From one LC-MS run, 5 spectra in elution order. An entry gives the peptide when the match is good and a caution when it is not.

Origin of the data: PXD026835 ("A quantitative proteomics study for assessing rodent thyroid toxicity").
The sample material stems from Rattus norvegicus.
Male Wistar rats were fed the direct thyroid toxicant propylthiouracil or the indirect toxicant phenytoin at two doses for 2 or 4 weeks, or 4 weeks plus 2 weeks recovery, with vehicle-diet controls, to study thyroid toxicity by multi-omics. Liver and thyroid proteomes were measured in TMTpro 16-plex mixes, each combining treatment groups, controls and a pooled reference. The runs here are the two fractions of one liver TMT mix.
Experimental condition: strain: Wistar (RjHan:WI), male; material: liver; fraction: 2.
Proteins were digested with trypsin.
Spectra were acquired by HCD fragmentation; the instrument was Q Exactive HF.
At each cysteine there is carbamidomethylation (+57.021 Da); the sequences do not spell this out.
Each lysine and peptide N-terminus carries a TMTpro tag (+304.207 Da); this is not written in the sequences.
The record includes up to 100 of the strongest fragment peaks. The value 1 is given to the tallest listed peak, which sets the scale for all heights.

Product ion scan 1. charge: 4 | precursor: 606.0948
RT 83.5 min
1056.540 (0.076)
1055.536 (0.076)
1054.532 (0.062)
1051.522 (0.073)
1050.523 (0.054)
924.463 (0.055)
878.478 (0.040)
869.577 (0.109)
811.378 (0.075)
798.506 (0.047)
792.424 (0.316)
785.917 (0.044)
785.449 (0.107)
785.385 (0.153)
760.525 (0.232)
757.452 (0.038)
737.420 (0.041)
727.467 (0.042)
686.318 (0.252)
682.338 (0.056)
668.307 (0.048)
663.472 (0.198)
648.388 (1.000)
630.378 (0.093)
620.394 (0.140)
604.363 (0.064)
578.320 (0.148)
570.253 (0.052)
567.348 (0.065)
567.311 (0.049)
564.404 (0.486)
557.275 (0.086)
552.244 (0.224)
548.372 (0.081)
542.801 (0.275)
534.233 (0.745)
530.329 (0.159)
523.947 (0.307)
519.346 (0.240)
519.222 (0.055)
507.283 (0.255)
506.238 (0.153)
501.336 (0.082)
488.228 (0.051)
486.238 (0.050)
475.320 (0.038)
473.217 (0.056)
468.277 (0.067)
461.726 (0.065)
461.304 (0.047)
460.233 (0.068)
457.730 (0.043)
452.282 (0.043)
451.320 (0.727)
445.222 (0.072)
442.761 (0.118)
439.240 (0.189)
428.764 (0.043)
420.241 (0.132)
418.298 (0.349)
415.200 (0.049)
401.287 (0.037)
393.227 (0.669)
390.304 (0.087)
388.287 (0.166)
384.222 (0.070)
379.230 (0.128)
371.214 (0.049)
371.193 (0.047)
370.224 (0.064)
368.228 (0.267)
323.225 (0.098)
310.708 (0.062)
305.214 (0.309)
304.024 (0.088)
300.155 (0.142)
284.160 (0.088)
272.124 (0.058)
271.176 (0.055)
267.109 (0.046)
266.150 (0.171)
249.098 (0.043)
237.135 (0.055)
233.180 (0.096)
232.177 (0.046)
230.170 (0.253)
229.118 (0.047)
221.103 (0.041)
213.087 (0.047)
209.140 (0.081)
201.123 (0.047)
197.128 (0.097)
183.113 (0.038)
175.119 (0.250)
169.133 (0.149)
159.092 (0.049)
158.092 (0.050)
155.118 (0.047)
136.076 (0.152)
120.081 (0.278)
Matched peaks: internal EAA (272.124); internal VEA (300.155); whole tag (305.214); internal VEAA (371.193); b4-H2O 2+ (384.222); a1 (390.304); b4 2+ (393.227); b1 (418.298); b5 2+ (442.761); y1 (451.320); b2-H2O (501.336); b6 2+ (507.283); b2 (519.346); b7 2+ (542.801); y2 (564.404); b8 2+ (578.320); a3 (620.394); b3-H2O (630.378); b3 (648.388); y3 (663.472); a4 (757.452); y4 (760.525); b4 (785.449); y13-H2O 2+ (878.478)
Possible sequences:
1) ITEHVEAAM(ox)EMVPVLK (confidence 45%)
2) ITEHVEAAMEM(ox)VPVLK (confidence 45%)
These differ only in where the modification sits.

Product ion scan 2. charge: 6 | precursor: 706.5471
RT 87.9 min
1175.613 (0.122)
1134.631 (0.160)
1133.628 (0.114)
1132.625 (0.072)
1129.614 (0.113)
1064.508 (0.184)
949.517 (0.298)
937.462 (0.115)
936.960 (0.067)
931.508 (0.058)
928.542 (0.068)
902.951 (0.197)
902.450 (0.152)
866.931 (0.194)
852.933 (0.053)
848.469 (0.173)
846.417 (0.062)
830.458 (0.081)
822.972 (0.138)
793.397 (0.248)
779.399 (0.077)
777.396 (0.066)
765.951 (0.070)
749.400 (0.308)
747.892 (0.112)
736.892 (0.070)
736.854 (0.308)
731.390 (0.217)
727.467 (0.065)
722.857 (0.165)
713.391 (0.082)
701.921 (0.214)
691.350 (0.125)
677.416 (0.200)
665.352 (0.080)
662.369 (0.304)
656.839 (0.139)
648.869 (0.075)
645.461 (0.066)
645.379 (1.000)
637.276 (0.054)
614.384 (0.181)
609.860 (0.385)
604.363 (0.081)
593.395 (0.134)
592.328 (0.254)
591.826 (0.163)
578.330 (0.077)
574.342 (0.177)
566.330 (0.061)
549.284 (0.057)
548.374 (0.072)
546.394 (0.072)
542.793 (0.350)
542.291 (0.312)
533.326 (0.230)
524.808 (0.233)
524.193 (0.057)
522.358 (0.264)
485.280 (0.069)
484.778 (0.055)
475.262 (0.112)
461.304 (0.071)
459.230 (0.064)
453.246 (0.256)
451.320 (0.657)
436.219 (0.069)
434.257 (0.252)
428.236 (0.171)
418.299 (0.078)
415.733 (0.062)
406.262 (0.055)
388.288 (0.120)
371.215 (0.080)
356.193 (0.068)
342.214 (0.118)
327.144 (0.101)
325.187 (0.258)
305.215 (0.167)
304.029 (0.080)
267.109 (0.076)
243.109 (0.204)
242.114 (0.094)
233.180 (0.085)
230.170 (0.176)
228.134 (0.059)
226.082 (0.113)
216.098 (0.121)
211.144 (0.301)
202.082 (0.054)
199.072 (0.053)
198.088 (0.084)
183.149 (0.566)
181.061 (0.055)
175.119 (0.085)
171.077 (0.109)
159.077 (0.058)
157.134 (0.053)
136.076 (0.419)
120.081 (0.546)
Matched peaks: immonium F (120.081); internal AS (159.077); internal LP-CO (183.149); internal NT-H2O (198.088); internal SN (202.082); internal LP (211.144); internal NT (216.098); internal IN (228.134); internal NQ (243.109); internal EH (267.109); whole tag (305.215); internal PIN (325.187); internal INQ (356.193); a1 (406.262); b1 (434.257); y1 (451.320); internal PINQ (453.246); internal PEHC (524.193); y6 2+ (524.808); b2 (533.326); internal PINQI (566.330); y7 2+ (574.342); y8 2+ (609.860); internal PEHCI (637.276); y9 2+ (645.379); b9 2+ (656.839); b3 (662.369); y3 (677.416); y10 2+ (701.921); b4-H2O (731.390); b10 2+ (736.854); b4 (749.400); y11 2+ (765.951); b11 2+ (793.397); y12 2+ (822.972); b5-H2O (830.458); b5 (848.469); b12 2+ (866.931); b13 2+ (902.450); b13 2+ M+1 (902.951); b6-H2O (931.508); b14-H2O 2+ (936.960); b14-H2O 2+ M+1 (937.462); b6 (949.517); b8 (1175.613)
Possible sequences:
1) EVESVTPEHCIFASNTSALPINQIAAVSQRPEK via the M+3 peak (confidence 98%)
Elemental formula: C172[13C]14H302N46[15N]4O59S

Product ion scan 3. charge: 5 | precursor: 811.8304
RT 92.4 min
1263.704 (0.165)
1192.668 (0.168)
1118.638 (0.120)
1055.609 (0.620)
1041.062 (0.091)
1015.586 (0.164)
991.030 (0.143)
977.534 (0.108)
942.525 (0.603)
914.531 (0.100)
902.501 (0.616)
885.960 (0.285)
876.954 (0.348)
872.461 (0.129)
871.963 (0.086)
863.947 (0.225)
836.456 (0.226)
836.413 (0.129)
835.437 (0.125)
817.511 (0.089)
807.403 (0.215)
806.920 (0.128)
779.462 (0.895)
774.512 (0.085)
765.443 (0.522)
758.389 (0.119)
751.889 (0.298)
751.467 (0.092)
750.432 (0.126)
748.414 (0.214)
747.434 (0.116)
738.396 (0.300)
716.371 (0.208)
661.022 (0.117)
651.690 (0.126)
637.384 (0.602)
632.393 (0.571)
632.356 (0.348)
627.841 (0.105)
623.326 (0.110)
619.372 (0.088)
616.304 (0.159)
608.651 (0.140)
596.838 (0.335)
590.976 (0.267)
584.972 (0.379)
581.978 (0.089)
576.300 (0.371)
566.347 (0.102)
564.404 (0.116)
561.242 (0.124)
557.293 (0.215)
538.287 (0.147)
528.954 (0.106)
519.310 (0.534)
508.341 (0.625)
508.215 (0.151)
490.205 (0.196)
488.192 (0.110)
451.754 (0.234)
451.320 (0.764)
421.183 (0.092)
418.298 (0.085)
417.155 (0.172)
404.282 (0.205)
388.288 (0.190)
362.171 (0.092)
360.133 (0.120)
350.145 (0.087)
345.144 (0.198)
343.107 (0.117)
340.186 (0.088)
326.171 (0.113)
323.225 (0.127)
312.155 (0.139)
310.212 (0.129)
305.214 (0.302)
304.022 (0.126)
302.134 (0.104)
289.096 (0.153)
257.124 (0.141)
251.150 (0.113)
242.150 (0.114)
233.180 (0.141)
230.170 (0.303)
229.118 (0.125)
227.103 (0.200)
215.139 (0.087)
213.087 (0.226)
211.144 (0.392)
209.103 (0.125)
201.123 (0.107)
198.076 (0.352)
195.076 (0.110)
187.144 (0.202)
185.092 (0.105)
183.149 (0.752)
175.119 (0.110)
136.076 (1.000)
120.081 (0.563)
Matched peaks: immonium F (120.081); immonium Y (136.076); internal PI-CO (183.149); internal PD-CO (185.092); internal TL-CO (187.144); internal DL-CO (201.123); internal HA (209.103); internal PI (211.144); internal PD (213.087); internal TL (215.139); internal DL (229.118); internal LQ (242.150); internal LH (251.150); internal QQ (257.124); internal CQ (289.096); whole tag (305.214); internal PIV (310.212); internal PDH (350.145); internal QAC (360.133); b1 (404.282); internal CQQ (417.155); internal HAPD (421.183); y1 (451.320); y5 2+ (451.754); internal QACQ (488.192); internal PDHGT (508.215); y2 (508.341); b2 (519.310); b11 3+ (538.287); b12 3+ (557.293); y12 3+ (581.978); b13 3+ (590.976); b7 2+ (596.838); y3-H2O (619.372); b14 3+ (623.326); y8-NH3 2+ (627.841); b8 2+ (632.356); b3 (632.393); y3 (637.384); b15 3+ (661.022); y9 2+ (716.371); b10 2+ (738.396); y4-H2O (747.434); y4-NH3 (748.414); a4 (751.467); y10 2+ (751.889); y4 (765.443); b4 (779.462); b11 2+ (806.920); y11-NH3 2+ (807.403); b12 2+ (835.437); y12-NH3 2+ (863.947); y12 2+ (872.461); b13-H2O 2+ (876.954); b13 2+ (885.960); y5 (902.501); a5 (914.531); b5 (942.525); b15 2+ (991.030); y6 (1015.586); b6 (1055.609); b7 (1192.668); b8 (1263.704)
Possible sequences:
1) VDLFYLHAPDHGTPIVETLQACQQLHQEGK via the M+2 peak (confidence 99%)
Elemental formula: C169[13C]14H284N44[15N]4O53S

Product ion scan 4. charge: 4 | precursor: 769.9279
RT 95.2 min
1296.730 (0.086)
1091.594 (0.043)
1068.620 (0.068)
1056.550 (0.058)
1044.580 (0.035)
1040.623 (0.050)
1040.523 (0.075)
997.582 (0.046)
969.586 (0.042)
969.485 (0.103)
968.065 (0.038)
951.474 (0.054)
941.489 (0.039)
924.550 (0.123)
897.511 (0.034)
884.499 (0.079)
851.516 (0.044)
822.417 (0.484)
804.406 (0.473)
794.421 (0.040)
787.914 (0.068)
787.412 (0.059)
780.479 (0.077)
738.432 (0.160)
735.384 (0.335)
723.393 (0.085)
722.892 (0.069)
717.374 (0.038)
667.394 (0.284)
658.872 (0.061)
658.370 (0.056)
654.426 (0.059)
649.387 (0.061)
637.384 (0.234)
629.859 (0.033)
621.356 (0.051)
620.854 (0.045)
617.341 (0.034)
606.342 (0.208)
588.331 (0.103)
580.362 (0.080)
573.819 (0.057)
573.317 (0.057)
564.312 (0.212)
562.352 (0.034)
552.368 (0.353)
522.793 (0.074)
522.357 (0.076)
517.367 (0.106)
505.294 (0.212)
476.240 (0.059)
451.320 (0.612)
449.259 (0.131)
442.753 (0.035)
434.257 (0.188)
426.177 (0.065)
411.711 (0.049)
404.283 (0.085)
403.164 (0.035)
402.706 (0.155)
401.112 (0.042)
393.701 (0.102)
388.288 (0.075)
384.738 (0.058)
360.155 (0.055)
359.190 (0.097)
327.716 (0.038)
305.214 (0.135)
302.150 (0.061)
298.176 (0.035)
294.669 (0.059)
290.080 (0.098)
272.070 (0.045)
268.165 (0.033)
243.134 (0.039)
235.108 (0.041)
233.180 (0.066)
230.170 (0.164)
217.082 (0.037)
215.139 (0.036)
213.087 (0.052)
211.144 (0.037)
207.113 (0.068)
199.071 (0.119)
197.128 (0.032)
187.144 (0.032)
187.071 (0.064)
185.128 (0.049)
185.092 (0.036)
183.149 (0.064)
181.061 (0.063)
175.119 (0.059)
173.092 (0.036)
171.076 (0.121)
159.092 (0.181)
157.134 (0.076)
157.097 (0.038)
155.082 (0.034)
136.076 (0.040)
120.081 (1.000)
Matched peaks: immonium F (120.081); immonium Y (136.076); internal AT-H2O (155.082); internal SP-CO (157.097); internal AI-CO (157.134); internal AT (173.092); internal PL-CO (183.149); internal SP (185.092); internal AI (185.128); internal PV (197.128); internal ES-H2O (199.071); internal SF-CO (207.113); internal PL (211.144); internal ES (217.082); internal SF (235.108); internal PVA (268.165); internal SPL (298.176); whole tag (305.214); b1 (434.257); y1 (451.320); b2 (505.294); y2 (552.368); b3-H2O (588.331); b3 (606.342); internal PLSYR (617.341); y3-H2O (649.387); y3 (667.394); b4-H2O (717.374); b4 (735.384); y4 (780.479); a5 (794.421); b5-H2O (804.406); b5 (822.417); y5 (851.516); y14 2+ (924.550); a6 (941.489); b6-H2O (951.474); y15 2+ (968.065); b6 (969.485); b7 (1040.523); b17 2+ (1056.550)
Possible sequences:
1) EATESFATSPLSYRPVAIALDTK via the M+1 peak (confidence 99%)
Elemental formula: C126[13C]14H225N29[15N]4O43

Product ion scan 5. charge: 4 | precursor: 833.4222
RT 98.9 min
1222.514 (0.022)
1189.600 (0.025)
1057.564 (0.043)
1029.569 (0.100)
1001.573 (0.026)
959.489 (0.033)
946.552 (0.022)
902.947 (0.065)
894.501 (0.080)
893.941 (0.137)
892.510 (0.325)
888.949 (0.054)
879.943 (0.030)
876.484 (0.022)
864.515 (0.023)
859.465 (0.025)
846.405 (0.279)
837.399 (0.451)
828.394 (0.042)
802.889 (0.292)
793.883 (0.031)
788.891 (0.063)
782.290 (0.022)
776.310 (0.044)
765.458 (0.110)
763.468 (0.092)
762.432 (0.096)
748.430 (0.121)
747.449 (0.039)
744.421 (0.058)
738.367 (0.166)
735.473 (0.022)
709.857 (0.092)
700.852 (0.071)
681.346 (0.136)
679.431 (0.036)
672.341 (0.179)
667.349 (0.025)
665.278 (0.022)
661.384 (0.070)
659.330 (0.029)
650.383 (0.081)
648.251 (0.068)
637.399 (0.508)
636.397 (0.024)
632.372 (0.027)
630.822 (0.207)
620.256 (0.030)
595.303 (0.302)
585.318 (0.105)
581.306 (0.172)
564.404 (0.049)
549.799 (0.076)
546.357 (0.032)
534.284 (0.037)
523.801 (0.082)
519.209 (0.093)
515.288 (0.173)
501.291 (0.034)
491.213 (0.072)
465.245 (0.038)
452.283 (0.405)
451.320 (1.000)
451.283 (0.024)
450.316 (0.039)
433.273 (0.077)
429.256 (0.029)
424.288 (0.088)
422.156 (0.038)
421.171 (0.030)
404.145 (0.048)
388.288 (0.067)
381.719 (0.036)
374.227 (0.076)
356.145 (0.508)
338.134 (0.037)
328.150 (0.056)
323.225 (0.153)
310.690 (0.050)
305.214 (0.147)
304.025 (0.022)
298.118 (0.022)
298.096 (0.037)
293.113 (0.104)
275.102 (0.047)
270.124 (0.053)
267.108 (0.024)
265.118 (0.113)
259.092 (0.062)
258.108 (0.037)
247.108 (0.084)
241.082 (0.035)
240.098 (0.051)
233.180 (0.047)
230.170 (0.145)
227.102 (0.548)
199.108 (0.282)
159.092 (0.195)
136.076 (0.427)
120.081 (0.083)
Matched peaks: immonium F (120.081); immonium Y (136.076); immonium W (159.092); internal PT (199.108); internal PE (227.102); internal EQ-H2O (240.098); internal EE-H2O (241.082); internal EQ (258.108); internal EE (259.092); internal EY-CO (265.118); internal EH (267.108); internal EY-H2O (275.102); internal EY (293.113); internal HC (298.096); whole tag (305.214); y2-NH3 2+ (310.690); internal PEE-H2O (338.134); internal PEE (356.145); internal EEY-H2O (404.145); internal YEQ (421.171); internal EEY (422.156); a1 (424.288); y1 (451.320); b1 (452.283); b6 2+ (515.288); internal PEEY (519.209); b7 2+ (595.303); b8 2+ (630.822); b3-H2O (632.372); y2 (637.399); internal PEEYE (648.251); b3 (650.383); b9-H2O 2+ (672.341); b9 2+ (681.346); b10-H2O 2+ (700.852); b10 2+ (709.857); a4 (735.473); b11 2+ (738.367); y3-H2O (747.449); y3-NH3 (748.430); b4 (763.468); y3 (765.458); internal PEEYEQ (776.310); b12-H2O 2+ (793.883); b12 2+ (802.889); b13-H2O 2+ (837.399); b13 2+ (846.405); a5 (864.515); y4-H2O (876.484); b5 (892.510); b14-H2O 2+ (893.941); y4 (894.501); b14 2+ (902.947); b15 2+ (959.489); a6 (1001.573); b6 (1029.569); y5 (1057.564); b7 (1189.600)
Possible sequences:
1) FPTLEHCATGGESLLPEEYEQWK via the M+1 peak (confidence 99%)
Elemental formula: C138[13C]14H227N31[15N]4O46S